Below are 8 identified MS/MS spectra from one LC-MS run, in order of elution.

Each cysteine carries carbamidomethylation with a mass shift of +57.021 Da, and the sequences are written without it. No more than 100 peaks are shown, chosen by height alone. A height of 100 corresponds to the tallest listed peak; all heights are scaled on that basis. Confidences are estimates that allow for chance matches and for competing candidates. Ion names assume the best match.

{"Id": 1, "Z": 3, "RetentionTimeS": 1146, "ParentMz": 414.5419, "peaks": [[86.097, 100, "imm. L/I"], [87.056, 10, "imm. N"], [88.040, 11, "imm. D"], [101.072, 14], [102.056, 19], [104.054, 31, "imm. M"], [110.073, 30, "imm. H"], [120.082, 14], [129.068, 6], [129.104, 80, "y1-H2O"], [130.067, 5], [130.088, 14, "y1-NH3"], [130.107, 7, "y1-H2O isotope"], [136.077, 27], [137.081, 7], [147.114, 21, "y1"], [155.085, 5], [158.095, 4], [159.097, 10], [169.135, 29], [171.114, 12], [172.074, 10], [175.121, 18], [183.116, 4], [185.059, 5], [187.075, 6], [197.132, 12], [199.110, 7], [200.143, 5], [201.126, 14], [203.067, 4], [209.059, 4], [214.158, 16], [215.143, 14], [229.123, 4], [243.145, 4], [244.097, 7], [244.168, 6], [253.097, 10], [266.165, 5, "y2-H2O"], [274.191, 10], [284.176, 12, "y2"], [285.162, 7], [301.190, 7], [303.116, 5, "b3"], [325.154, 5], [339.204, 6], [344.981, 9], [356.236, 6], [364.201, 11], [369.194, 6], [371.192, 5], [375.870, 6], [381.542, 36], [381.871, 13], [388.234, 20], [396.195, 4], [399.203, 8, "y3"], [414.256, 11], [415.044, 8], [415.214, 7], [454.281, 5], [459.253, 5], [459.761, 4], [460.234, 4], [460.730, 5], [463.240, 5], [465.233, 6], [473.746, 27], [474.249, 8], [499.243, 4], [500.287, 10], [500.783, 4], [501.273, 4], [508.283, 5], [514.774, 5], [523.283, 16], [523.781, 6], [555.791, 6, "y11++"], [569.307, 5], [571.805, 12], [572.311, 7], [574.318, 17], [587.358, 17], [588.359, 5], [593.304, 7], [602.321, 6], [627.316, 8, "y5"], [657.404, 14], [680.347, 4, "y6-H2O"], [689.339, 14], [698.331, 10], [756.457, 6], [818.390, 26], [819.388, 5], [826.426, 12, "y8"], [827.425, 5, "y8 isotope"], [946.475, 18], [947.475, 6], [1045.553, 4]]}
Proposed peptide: MGNLGAADIDHK (prob. 95%)
Modified residues: none

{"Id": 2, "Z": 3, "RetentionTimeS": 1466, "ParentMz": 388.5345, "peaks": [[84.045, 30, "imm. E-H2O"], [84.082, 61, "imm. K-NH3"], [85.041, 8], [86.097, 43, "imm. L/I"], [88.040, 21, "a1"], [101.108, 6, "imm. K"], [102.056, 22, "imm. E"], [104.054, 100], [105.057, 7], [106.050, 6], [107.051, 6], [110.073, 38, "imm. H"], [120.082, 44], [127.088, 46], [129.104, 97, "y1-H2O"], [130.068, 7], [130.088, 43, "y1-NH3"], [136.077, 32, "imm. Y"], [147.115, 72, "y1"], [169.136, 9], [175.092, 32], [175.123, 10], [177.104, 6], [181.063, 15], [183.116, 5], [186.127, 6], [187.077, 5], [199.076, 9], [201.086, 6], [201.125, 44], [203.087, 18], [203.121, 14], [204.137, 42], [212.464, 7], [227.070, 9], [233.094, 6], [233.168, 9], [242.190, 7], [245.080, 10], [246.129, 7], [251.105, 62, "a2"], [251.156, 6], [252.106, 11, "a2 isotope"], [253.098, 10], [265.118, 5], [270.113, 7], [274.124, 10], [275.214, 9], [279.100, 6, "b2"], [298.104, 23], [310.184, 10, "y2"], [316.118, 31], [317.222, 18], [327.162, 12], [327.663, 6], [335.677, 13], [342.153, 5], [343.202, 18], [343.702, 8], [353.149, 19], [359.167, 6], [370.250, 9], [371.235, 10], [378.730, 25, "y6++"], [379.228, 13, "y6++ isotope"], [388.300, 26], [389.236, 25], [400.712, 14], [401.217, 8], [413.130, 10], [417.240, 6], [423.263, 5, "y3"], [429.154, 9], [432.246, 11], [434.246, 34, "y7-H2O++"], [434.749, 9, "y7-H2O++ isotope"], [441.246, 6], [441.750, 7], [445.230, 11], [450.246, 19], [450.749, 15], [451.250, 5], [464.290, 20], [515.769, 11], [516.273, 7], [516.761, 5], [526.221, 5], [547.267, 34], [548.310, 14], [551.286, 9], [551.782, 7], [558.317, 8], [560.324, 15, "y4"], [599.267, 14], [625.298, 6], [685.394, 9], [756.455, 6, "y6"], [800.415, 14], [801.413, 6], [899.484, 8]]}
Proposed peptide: DYEPVHLYK (prob. 98%)
Modified residues: none

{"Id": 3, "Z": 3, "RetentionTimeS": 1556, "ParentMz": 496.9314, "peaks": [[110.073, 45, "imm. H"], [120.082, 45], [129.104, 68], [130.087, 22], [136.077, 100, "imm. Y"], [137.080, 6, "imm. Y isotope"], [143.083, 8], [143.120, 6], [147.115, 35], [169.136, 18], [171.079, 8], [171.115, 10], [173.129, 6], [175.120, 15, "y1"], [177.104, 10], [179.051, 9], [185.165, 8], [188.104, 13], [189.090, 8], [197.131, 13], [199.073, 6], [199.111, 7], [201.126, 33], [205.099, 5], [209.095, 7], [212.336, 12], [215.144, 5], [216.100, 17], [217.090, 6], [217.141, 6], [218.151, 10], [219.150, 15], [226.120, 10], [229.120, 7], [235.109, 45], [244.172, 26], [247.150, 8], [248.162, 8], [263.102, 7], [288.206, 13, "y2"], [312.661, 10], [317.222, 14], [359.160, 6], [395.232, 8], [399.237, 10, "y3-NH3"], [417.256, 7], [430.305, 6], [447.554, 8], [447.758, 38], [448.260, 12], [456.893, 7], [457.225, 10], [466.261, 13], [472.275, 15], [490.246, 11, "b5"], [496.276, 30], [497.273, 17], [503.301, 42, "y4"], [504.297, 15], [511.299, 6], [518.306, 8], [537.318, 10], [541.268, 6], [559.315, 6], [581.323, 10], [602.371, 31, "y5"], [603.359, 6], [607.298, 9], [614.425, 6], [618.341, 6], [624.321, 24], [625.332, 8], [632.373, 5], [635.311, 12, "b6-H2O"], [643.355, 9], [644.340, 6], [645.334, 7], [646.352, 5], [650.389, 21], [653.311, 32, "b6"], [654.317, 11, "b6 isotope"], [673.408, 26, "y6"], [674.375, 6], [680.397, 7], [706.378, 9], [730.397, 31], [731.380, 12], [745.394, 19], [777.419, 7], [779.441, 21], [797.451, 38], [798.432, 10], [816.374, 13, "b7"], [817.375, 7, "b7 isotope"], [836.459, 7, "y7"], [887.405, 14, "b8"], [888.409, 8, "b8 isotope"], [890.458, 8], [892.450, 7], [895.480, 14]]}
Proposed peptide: HPPSAYYAVSQLR (prob. 99%)
Modified residues: none

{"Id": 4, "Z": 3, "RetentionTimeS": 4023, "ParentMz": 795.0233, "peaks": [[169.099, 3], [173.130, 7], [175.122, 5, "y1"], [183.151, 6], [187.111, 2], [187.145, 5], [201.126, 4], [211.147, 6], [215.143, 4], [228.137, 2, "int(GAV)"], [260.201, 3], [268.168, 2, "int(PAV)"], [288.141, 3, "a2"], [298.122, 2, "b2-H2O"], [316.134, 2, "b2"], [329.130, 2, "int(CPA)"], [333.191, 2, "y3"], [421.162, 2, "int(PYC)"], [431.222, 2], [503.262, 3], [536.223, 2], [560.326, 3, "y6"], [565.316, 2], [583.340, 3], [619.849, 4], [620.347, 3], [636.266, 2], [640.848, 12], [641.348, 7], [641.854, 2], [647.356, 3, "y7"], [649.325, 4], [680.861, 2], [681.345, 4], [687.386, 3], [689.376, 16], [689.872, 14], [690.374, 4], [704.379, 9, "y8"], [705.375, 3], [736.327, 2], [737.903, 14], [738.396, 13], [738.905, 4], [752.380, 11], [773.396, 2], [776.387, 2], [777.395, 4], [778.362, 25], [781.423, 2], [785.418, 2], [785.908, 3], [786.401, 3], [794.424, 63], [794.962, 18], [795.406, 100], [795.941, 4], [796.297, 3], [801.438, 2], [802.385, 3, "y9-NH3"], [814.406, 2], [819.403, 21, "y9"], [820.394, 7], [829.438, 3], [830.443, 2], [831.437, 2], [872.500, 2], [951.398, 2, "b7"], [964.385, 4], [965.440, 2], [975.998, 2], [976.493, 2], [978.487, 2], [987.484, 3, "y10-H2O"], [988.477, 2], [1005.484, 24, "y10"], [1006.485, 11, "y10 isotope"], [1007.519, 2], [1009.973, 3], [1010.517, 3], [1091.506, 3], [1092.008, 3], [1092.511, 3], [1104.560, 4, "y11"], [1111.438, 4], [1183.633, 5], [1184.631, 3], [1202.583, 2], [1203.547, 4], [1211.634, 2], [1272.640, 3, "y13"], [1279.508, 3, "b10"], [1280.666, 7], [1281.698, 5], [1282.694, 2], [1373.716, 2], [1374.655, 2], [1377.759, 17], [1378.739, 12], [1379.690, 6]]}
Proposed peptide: EWPYCSQCPAVWN(deam)GSGAVSAR (prob. 99%)
Modified residues: deamidation on N13

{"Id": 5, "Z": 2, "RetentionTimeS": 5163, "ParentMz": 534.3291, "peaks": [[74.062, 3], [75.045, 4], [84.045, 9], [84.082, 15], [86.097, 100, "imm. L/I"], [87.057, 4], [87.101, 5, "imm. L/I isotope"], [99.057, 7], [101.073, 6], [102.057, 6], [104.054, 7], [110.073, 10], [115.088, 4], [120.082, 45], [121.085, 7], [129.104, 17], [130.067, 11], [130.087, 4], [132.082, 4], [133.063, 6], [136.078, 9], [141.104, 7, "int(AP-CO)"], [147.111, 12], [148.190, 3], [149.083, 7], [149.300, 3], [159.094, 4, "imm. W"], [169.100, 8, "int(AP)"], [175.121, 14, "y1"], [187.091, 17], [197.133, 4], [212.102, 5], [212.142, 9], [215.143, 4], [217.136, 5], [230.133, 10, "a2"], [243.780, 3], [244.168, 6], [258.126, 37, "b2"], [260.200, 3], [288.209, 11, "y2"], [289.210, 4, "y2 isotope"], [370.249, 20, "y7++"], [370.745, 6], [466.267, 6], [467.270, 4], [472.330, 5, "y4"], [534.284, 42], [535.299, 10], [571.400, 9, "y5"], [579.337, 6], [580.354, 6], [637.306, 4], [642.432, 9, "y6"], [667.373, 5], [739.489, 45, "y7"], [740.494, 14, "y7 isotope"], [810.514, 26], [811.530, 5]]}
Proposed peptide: AWAPAVALLR (prob. 99%)
Modified residues: none

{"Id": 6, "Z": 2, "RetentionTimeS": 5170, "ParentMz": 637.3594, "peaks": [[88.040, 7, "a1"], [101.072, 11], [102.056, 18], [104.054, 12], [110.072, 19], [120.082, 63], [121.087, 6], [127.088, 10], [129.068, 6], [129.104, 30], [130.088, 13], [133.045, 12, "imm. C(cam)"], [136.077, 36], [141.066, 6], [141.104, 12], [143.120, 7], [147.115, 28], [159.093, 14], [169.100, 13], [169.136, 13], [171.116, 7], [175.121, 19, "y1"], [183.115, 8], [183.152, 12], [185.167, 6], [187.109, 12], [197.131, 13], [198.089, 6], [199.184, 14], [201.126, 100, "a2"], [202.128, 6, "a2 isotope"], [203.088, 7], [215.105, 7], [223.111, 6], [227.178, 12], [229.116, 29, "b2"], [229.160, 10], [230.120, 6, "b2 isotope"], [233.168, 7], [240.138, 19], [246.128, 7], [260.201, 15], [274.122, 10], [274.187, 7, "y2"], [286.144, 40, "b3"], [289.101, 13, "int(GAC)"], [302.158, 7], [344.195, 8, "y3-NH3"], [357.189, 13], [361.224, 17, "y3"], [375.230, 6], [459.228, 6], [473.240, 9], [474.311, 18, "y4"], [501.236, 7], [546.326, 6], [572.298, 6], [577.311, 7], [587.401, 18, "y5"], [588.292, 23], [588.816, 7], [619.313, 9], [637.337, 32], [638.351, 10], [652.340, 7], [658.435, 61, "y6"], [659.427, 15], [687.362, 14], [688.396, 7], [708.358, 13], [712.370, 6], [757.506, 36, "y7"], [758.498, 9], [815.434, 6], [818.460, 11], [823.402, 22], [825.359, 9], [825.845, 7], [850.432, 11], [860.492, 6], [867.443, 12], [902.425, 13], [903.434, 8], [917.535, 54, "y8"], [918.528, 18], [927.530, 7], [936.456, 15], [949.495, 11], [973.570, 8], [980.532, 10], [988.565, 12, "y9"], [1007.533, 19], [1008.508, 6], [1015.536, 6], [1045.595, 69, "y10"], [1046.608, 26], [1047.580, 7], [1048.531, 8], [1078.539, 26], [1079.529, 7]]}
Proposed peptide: DIGACVALLSVR (prob. 99%)
Modified residues: only the fixed ones

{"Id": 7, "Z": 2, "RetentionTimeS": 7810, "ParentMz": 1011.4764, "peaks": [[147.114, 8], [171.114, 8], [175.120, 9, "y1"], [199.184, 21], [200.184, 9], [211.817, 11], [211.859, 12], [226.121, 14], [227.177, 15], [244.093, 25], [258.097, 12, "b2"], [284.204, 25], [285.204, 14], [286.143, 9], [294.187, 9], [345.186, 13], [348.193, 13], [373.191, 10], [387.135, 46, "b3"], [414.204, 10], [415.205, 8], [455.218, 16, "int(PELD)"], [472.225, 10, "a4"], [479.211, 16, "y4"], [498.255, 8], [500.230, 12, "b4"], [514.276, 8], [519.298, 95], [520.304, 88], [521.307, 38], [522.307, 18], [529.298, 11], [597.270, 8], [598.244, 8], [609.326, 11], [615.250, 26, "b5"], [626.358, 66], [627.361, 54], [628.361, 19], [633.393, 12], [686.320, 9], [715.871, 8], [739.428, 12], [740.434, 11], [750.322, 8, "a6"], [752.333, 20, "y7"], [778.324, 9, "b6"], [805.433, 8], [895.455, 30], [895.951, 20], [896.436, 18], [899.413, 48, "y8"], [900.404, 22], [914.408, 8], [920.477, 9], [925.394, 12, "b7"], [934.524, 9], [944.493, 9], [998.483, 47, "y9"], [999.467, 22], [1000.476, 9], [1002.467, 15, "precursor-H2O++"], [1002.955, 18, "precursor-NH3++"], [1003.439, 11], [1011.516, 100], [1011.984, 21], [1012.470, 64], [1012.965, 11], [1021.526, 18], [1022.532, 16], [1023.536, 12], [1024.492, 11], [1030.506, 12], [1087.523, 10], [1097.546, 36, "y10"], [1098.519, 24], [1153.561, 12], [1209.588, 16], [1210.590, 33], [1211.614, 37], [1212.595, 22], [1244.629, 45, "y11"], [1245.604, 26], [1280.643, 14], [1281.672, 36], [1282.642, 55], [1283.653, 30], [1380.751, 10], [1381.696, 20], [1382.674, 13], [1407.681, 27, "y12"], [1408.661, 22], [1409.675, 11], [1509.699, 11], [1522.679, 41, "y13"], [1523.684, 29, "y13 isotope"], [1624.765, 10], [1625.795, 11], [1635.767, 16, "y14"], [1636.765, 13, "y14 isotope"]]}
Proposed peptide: CPELDYFVVFSSVSCGR (prob. 99%)
Modified residues: only the fixed ones

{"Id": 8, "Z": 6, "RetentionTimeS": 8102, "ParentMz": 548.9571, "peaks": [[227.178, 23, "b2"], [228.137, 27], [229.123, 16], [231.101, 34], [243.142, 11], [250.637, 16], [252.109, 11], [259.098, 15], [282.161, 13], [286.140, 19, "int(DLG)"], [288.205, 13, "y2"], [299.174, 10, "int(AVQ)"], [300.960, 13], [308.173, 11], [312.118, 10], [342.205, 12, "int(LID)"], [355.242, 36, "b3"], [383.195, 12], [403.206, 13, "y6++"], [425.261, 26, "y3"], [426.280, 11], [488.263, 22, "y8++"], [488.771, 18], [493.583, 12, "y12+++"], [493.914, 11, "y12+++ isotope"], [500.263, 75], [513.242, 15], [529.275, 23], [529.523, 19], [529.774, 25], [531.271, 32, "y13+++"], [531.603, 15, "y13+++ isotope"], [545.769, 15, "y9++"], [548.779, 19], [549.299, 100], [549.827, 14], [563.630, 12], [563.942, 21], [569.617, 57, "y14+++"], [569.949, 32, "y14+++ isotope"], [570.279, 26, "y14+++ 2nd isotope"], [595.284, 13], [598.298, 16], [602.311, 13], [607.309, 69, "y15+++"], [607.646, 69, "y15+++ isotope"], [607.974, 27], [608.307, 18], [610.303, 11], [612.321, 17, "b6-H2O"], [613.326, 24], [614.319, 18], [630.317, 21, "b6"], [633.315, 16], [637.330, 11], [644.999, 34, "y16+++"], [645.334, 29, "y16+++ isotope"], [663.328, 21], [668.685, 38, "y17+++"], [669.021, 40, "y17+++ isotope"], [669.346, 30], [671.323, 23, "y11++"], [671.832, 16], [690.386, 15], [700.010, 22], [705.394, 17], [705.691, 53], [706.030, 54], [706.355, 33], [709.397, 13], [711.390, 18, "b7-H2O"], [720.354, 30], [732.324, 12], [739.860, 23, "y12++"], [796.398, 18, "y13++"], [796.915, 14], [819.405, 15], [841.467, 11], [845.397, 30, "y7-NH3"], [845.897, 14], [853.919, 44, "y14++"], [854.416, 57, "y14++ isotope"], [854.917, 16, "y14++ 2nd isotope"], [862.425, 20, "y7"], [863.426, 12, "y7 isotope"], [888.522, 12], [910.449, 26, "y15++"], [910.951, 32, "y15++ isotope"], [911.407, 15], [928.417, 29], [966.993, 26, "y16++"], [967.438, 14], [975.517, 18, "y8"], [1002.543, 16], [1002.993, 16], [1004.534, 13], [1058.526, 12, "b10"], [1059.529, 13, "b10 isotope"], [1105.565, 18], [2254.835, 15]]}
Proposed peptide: LIQMGSVEEAVQALIDLHNHDLGENHHLR (prob. 99%)
Modified residues: none

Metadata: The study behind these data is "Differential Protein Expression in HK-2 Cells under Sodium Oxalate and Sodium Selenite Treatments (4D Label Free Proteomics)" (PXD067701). The sample was taken from Homo sapiens. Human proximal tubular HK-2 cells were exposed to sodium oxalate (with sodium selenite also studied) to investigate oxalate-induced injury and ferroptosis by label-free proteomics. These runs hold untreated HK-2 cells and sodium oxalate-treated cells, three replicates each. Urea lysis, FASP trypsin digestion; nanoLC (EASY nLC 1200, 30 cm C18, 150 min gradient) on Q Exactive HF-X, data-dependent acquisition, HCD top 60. Experimental condition: strain: HK-2; material: cells. Proteins were digested with trypsin. The peptide ions were fragmented by HCD.